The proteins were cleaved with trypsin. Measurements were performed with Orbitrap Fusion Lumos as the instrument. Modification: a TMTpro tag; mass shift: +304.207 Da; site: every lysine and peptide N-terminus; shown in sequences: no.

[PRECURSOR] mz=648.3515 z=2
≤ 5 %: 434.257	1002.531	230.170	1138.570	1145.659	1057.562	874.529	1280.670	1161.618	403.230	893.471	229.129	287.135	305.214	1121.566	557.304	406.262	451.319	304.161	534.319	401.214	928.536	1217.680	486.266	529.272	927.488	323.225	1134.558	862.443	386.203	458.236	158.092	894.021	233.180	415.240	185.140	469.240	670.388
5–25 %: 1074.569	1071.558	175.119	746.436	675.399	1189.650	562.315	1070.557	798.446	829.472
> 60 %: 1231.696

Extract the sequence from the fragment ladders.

The uncharged mass of the precursor at m/z 648.3515 (2+) is 1294.688 Da.

y series | from C-terminus | start H2O + H+ (19.018):
y1 175.119: +156.101 = R
y2 304.161: +129.042 = E
y3 403.230: +99.069 = V
y? 862.443: +459.213 = residues left unassigned
How far from the last y ion to MH+? 433.25 = E with the terminal +304.21

Here is the b series, read from the N-terminus and starting from a proton (1.007):
b1 434.257: +433.250 = E with the terminal +304.21
b2 562.315: +128.058 = Q
b3 675.399: +113.084 = L/I
b4 746.436: +71.037 = A
b5 893.471: +147.035 = M(+15.99)
The whole peptide (MH+ - H2O) lies 384.21 above the last b ion, matching residues left unassigned

Record: peptide EQLAM[+15.9949]VER, matched; mass 1294.688 Da, calculated. Caveat: nothing in these steps tells L from I.

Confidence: secure
Explained peaks:
y1 +R: 175.119
y2 +E: 304.161
y3 +V: 403.230
y7: 862.443
b1 +E: 434.257
b2 +Q: 562.315
b3 +L: 675.399
b4 +A: 746.436
b5 +M[+15.9949]: 893.471
y1-NH3: 158.092
y2-NH3: 287.135
y3-NH3: 386.203
y4-CH4SO: 486.266
y5-CH4SO: 557.304
y6-CH4SO: 670.388
y7-CH4SO: 798.446
b5-CH4SO: 829.472
b6-CH4SO: 928.536
a1: 406.262
a2: 534.319
tag ion: 305.214